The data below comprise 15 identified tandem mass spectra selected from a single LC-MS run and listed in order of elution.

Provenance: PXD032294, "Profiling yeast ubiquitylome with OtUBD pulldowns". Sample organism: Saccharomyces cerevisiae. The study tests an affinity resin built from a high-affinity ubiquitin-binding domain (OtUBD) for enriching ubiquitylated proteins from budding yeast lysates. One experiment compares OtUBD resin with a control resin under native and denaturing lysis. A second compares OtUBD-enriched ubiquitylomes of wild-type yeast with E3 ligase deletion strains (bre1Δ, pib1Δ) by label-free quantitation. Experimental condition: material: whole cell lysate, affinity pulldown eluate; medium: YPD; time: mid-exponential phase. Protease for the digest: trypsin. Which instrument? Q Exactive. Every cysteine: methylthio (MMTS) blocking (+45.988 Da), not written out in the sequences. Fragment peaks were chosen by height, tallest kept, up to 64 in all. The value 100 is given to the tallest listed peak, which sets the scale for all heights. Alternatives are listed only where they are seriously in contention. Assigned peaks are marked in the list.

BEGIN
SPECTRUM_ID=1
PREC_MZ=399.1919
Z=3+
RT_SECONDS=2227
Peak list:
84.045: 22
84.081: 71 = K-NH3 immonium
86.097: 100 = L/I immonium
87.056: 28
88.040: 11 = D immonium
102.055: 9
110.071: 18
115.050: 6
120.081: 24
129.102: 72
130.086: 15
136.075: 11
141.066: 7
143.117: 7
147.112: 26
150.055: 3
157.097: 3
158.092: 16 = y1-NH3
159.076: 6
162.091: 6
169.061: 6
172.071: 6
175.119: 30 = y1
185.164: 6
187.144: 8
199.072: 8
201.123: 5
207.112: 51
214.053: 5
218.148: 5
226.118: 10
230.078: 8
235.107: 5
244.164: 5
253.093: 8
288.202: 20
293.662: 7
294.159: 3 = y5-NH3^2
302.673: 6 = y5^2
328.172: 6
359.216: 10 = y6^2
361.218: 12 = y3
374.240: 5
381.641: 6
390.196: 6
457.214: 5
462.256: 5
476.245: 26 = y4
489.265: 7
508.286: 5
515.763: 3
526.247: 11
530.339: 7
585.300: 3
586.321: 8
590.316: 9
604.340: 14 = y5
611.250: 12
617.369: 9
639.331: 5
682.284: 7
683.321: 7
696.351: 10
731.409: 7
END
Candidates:
* TM[Oxidation]DDIKDSVR (prob. 99%)
Precursor mass error: -1.0 ppm
Backbone bonds with an ion: 5 of 9
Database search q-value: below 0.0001
Species: Saccharomyces cerevisiae
Order taken from the database: T1-D4, S8-V9

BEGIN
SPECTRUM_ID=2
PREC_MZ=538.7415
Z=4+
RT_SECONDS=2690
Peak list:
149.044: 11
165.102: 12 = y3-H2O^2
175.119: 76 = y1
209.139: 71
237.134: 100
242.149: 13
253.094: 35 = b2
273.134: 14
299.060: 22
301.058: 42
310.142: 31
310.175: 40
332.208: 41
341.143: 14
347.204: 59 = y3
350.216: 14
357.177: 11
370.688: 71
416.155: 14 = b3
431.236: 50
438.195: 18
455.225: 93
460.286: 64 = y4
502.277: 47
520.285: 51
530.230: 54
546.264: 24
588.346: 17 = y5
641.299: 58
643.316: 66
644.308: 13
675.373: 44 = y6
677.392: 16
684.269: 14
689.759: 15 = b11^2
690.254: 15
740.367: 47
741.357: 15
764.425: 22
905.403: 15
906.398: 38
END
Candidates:
* DHYSHENDHQDVSQLATR (prob. 90%)
Precursor mass error: +0.1 ppm
Backbone bonds with an ion: 8 of 17
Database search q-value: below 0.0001
Species: Saccharomyces cerevisiae
Order taken from the database: D1-H2, S4-D11, A16-T17

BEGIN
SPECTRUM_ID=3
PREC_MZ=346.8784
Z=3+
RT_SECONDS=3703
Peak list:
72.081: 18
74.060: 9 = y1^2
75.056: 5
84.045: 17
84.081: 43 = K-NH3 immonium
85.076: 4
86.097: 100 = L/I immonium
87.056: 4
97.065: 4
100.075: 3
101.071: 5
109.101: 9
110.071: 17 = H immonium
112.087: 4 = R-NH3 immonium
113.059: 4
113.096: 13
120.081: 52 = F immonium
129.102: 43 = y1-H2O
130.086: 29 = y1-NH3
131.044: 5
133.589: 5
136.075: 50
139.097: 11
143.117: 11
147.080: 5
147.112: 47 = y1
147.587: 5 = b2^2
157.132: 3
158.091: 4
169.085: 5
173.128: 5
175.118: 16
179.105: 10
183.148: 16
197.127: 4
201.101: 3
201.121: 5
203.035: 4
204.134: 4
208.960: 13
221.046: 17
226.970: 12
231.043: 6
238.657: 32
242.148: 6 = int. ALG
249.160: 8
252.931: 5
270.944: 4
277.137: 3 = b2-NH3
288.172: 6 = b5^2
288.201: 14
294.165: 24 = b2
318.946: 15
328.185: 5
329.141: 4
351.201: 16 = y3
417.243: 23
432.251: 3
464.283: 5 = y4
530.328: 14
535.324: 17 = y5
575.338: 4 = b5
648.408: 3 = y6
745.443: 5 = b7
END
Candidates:
* RHPLALGFK (prob. 99%)
Precursor mass error: -0.1 ppm
Backbone bonds with an ion: 7 of 8
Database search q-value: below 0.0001
Species: Saccharomyces cerevisiae
Order taken from the database: R1-H2

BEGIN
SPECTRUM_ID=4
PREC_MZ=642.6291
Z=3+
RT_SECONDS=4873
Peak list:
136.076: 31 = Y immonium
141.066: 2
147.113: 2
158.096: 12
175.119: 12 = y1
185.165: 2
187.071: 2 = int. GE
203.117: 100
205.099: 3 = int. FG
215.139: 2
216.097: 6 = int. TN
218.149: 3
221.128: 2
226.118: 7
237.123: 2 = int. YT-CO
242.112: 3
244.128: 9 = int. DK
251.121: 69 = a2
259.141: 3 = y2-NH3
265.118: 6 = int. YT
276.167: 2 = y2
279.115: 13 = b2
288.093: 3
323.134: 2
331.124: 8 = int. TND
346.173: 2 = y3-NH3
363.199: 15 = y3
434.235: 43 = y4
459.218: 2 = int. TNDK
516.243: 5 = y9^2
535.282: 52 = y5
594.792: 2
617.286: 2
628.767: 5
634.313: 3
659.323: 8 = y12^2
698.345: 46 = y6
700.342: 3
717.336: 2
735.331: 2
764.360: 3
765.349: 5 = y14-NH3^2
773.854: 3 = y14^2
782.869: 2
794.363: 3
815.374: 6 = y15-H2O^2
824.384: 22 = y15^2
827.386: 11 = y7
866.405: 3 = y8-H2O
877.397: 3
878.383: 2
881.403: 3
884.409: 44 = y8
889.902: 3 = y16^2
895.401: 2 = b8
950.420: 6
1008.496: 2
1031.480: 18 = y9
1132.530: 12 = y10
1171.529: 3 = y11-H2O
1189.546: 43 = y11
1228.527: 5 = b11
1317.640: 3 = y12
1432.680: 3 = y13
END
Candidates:
* FMTNDKGTFGEYTASTR (prob. 99%)
Precursor mass error: +1.5 ppm
Backbone bonds with an ion: 16 of 16
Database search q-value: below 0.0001
Species: Saccharomyces cerevisiae
Order taken from the database: none

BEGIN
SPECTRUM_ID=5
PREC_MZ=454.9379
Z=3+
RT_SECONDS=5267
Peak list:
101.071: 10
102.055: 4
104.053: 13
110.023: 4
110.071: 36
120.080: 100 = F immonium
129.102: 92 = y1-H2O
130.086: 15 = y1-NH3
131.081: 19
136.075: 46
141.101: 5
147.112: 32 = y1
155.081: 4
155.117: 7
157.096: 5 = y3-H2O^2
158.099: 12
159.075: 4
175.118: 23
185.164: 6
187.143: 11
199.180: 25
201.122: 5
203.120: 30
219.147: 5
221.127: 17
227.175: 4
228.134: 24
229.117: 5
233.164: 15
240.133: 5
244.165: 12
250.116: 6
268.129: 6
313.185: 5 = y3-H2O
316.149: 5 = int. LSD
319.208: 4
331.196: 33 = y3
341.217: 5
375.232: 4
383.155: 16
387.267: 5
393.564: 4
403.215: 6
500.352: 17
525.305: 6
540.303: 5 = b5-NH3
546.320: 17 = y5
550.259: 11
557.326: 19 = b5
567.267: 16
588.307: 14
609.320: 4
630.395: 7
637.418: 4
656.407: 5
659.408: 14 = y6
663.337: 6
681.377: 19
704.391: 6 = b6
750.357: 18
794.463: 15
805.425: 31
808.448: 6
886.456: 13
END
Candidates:
* KLSDIFLSKPSK (prob. 90%)
Precursor mass error: +0.0 ppm
Backbone bonds with an ion: 5 of 11
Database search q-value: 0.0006
Species: Saccharomyces cerevisiae
Order taken from the database: K1-I5, S8-K9, P10-S11

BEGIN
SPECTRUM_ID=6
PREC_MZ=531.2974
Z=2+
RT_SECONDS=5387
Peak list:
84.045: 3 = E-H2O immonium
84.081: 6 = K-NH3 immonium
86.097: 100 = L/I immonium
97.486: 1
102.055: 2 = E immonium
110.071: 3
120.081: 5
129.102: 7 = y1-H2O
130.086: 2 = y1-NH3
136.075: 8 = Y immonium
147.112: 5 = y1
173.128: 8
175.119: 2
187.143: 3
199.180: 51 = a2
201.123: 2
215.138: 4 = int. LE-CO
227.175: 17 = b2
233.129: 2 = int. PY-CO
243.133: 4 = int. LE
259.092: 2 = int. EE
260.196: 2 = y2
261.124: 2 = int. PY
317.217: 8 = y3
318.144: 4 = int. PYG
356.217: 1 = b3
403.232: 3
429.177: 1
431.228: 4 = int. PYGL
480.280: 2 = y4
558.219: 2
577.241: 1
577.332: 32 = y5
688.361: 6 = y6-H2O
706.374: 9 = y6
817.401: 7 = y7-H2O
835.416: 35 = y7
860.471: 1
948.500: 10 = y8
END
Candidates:
* LLEEPYGLK (prob. 99%)
Precursor mass error: -0.2 ppm
Backbone bonds with an ion: 8 of 8
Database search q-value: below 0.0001
Species: Saccharomyces cerevisiae
Order taken from the database: none

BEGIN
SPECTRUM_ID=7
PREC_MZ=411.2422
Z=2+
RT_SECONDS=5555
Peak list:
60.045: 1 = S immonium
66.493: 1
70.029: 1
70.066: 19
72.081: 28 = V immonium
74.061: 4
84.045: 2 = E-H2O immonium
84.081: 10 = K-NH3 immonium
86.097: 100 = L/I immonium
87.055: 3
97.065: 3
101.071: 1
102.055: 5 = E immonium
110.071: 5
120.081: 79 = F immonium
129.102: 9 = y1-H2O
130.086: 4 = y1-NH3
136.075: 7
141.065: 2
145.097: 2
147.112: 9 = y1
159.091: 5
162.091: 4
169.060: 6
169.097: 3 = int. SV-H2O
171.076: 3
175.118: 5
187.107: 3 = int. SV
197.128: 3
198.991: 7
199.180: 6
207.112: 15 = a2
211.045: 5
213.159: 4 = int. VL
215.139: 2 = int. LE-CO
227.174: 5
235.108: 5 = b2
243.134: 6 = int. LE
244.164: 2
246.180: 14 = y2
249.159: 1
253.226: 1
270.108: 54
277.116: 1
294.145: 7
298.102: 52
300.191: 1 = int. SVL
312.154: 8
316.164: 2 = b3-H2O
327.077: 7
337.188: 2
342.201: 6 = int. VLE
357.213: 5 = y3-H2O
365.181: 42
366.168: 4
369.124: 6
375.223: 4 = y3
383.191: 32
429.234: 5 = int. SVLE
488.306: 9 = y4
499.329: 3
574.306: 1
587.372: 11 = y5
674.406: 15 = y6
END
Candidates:
* FSVLEVK (prob. 99%)
Precursor mass error: +0.5 ppm
Backbone bonds with an ion: 6 of 6
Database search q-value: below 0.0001
Species: Saccharomyces cerevisiae
Order taken from the database: none

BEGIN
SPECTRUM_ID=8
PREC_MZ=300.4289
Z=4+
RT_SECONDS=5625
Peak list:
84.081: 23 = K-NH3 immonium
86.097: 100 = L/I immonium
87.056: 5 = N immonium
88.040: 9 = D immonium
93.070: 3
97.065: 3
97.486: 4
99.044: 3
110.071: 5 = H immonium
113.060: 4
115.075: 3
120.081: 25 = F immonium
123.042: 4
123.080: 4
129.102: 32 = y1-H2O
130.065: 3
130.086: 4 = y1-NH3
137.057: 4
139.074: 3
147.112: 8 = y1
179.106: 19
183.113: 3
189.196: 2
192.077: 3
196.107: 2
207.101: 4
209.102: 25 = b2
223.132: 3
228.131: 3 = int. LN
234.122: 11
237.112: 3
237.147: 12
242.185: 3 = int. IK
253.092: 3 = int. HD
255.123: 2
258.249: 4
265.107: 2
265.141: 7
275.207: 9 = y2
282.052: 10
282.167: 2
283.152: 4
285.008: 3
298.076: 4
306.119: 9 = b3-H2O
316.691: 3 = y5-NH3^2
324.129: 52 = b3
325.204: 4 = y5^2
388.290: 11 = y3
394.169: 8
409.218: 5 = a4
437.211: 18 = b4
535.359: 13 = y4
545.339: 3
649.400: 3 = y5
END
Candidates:
* AHDLLNFIKK (prob. 99%)
Precursor mass error: -0.4 ppm
Backbone bonds with an ion: 8 of 9
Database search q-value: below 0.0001
Species: Saccharomyces cerevisiae
Order taken from the database: A1-H2

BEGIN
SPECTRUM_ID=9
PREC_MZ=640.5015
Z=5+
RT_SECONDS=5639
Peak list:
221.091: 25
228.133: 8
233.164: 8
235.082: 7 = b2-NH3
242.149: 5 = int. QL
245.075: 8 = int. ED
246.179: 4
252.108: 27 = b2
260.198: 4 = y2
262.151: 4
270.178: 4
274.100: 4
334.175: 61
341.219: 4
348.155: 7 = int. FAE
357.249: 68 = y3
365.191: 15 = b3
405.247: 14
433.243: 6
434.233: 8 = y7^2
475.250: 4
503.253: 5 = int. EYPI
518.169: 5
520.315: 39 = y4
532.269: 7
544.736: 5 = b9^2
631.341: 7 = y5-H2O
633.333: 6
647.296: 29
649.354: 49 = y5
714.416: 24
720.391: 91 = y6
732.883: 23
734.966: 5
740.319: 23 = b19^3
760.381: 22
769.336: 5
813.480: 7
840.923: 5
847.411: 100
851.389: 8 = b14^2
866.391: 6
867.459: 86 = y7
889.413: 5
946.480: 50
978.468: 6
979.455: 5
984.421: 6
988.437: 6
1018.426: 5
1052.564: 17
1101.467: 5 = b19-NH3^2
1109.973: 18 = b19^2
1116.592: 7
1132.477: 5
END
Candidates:
* NHLHM[Oxidation]SSHQLKNEESGEEDIFAEYPIK (prob. 90%)
Precursor mass error: -0.4 ppm
Backbone bonds with an ion: 11 of 26
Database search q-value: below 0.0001
Species: Saccharomyces cerevisiae
Order taken from the database: N1-H2, H4-Q9, L10-E14, S15-D19, I26-K27

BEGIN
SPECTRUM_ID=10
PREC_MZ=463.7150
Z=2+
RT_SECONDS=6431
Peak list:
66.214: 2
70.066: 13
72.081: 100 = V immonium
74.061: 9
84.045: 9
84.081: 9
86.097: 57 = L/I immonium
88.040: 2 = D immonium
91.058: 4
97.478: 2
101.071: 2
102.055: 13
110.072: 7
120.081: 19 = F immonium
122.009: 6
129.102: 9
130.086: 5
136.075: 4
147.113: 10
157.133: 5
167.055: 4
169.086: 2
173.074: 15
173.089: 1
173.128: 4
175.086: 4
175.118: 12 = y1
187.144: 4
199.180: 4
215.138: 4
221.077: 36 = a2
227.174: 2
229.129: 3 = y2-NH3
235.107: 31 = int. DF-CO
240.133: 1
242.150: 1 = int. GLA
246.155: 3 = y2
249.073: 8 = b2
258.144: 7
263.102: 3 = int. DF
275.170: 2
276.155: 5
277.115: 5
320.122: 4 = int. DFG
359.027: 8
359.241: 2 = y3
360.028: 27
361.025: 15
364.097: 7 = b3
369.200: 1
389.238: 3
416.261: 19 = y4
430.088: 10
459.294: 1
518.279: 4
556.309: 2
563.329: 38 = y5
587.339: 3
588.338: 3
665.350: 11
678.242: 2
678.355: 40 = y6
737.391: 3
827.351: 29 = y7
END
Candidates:
* VCDFGLAR (prob. 99%)
Precursor mass error: +0.5 ppm
Backbone bonds with an ion: 7 of 7
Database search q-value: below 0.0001
Order taken from the database: none

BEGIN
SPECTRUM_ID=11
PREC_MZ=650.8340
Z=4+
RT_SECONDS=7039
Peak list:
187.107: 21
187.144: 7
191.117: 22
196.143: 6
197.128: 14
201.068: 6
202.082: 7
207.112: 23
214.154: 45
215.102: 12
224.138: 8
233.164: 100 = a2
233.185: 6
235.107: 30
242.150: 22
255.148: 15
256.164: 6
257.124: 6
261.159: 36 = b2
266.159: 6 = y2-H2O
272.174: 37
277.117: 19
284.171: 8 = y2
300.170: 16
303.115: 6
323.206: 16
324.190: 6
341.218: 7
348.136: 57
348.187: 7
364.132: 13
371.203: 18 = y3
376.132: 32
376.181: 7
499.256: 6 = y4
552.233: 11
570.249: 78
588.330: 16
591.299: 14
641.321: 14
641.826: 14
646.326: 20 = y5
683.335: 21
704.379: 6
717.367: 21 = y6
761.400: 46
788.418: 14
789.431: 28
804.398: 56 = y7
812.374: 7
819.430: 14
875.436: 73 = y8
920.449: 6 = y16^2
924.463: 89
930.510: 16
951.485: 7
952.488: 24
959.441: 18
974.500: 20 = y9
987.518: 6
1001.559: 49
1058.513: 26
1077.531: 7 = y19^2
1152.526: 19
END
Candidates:
* LFSVNSIDHIKENEVASAFQSHK (prob. 99%)
Precursor mass error: +1.5 ppm
Backbone bonds with an ion: 11 of 22
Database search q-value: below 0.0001
Species: Saccharomyces cerevisiae
Order taken from the database: L1-F2, S3-V4, N5-I7, D8-E14, H22-K23

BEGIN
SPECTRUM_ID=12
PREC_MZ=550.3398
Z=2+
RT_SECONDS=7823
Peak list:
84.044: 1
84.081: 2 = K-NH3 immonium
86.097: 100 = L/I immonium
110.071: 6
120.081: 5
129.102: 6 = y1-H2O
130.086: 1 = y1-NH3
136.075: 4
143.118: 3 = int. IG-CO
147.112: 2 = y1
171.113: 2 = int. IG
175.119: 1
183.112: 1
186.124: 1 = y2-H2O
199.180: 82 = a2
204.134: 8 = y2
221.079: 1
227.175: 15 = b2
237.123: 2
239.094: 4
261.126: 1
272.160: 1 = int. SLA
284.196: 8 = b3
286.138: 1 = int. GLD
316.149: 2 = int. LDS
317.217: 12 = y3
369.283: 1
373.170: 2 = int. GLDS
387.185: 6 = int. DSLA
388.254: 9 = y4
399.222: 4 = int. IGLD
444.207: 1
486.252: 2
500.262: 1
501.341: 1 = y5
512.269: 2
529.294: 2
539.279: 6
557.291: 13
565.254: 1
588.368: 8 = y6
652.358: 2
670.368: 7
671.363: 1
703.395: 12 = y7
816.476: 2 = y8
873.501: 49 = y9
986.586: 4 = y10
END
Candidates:
* LIGLDSLAIGK (prob. 99%)
Precursor mass error: +0.2 ppm
Backbone bonds with an ion: 10 of 10
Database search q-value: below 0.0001
Species: Saccharomyces cerevisiae
Order taken from the database: none

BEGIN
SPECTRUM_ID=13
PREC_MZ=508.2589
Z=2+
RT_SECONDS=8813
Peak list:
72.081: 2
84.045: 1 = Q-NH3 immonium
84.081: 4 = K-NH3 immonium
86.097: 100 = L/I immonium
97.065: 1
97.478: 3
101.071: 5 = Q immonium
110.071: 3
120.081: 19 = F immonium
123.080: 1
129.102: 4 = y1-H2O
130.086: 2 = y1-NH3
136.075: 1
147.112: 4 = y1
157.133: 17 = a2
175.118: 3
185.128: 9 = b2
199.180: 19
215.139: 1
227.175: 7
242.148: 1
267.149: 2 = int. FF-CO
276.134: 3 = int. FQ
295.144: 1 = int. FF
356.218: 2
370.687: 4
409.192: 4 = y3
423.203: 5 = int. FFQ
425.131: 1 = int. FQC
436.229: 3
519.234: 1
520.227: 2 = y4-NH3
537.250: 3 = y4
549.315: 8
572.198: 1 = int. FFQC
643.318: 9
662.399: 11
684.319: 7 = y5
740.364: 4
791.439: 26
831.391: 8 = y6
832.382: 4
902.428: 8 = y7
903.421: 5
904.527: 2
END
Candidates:
* IAFFQCIK (prob. 99%)
Precursor mass error: +0.2 ppm
Backbone bonds with an ion: 6 of 7
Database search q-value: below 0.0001
Species: Saccharomyces cerevisiae
Order taken from the database: C6-I7

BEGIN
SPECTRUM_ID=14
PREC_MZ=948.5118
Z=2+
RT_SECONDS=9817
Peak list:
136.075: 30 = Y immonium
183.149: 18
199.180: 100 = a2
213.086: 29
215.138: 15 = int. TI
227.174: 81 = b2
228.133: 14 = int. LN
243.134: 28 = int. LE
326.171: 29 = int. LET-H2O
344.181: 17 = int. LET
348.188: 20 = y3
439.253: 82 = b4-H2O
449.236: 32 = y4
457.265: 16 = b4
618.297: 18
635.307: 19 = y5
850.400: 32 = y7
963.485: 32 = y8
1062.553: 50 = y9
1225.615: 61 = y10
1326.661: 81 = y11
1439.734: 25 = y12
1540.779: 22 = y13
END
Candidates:
* LLETITYVLNTWTNSK (prob. 99%)
Precursor mass error: +2.6 ppm
Backbone bonds with an ion: 11 of 15
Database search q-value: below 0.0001
Species: Saccharomyces cerevisiae
Order taken from the database: N10-T11, N14-K16

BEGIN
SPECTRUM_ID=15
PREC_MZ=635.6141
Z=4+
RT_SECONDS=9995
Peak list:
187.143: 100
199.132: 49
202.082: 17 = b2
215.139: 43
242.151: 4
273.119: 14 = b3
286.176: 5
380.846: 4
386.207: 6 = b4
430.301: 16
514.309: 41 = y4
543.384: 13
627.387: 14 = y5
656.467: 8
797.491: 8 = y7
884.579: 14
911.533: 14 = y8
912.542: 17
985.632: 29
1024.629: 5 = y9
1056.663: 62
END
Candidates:
* NSALQSLNALKDLFLNGLLPNRK (prob. 90%)
Precursor mass error: -0.4 ppm
Backbone bonds with an ion: 8 of 22
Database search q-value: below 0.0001
Species: Saccharomyces cerevisiae
Order taken from the database: N1-S2, Q5-F14, G17-L18, P20-K23